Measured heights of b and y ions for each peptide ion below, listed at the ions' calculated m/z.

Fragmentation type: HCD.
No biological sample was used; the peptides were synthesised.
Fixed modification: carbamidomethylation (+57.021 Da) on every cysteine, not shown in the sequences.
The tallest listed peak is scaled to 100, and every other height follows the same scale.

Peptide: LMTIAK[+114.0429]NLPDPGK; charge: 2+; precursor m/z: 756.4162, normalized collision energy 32
147.113/10.0 "y1"
204.134/12.0 "y2"
245.132/25.0 "b2"
301.187/100.0 "y3"
346.180/24.0 "b3"
416.214/4.0 "y4"
513.267/45.0 "y5"
527.288/3.0 "y9++"
530.301/2.0 "b5"
583.830/3.0 "y10++"
626.351/10.0 "y6"
634.354/3.0 "y11++"
699.874/4.0 "y12++"
740.394/20.0 "y7"
772.439/5.0 "b6"
886.482/4.0 "b7"
982.532/20.0 "y8"
999.566/7.0 "b8"
1053.569/40.0 "y9"
1166.653/11.0 "y10"
1211.645/4.0 "b10"
1267.700/16.0 "y11"

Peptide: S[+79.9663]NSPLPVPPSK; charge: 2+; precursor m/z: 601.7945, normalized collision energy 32
147.113/7.0 "y1"
234.145/3.0 "y2"
282.049/8.0 "b2"
312.689/3.0 "y6++"
331.198/10.0 "y3"
369.081/5.0 "b3"
428.250/100.0 "y4"
527.319/2.0 "y5"
624.372/34.0 "y6"
737.456/4.0 "y7"
834.508/28.0 "y8"
921.540/3.0 "y9"

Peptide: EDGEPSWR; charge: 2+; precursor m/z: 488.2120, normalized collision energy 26
175.119/3.0 "y1"
245.077/4.0 "b2"
273.145/21.0 "y4++"
302.098/5.0 "b3"
361.198/3.0 "y2"
431.141/2.0 "b4"
448.230/6.0 "y3"
545.283/100.0 "y4"
674.326/1.0 "y5"
731.347/13.0 "y6"
846.374/3.0 "y7"

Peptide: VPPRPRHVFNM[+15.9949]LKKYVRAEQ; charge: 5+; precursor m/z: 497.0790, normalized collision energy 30
147.076/100.0 "y1"
197.128/18.2 "b2"
352.222/9.1 "b6++"
400.896/6.1 "b10+++"
420.751/12.1 "b7++"
447.246/15.1 "y7++"
449.908/9.1 "b11+++"
470.285/15.1 "b8++"
503.257/15.1 "y4"
511.293/12.1 "y8++"
530.301/3.0 "b13+++"
543.820/30.3 "b9++"
600.841/72.7 "b10++"
602.326/18.2 "y5"
627.354/12.1 "b15+++"
674.359/15.1 "b11++"
698.374/6.1 "y11++"
730.901/12.1 "b12++"
765.389/27.3 "y6"
794.948/9.1 "b13++"
893.484/18.2 "y7"

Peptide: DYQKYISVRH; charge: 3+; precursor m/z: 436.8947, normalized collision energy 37
156.077/50.0 "y1"
249.643/5.0 "y4++"
279.098/12.0 "b2"
306.185/2.0 "y5++"
312.178/13.0 "y2"
407.156/9.0 "b3"
411.246/19.0 "y3"
451.764/4.0 "y7++"
498.278/100.0 "y4"
535.251/3.0 "b4"
611.362/35.0 "y5"
698.314/13.0 "b5"
774.426/31.0 "y6"
902.521/5.0 "y7"

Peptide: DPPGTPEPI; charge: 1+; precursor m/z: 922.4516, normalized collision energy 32
132.102/2.0 "y1"
213.087/16.0 "b2"
229.155/100.0 "y2"
310.140/8.0 "b3"
358.197/3.0 "y3"
367.161/8.0 "b4"
455.250/16.0 "y4"
468.209/16.0 "b5"
556.298/2.0 "y5"
565.262/1.0 "b6"
694.304/12.0 "b7"
710.372/8.0 "y7"
807.425/10.0 "y8"

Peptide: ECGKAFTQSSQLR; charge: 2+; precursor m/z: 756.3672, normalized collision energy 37
175.119/21.0 "y1"
288.203/5.0 "y2"
290.081/11.0 "b2"
347.102/3.0 "b3"
416.262/3.0 "y3"
503.294/6.0 "y4"
546.234/10.0 "b5"
583.320/4.0 "y10++"
590.326/21.0 "y5"
611.831/4.0 "y11++"
691.846/5.0 "y12++"
693.302/2.0 "b6"
718.384/22.0 "y6"
819.432/60.0 "y7"
966.500/82.0 "y8"
1037.537/100.0 "y9"
1165.632/7.0 "y10"
1222.654/23.0 "y11"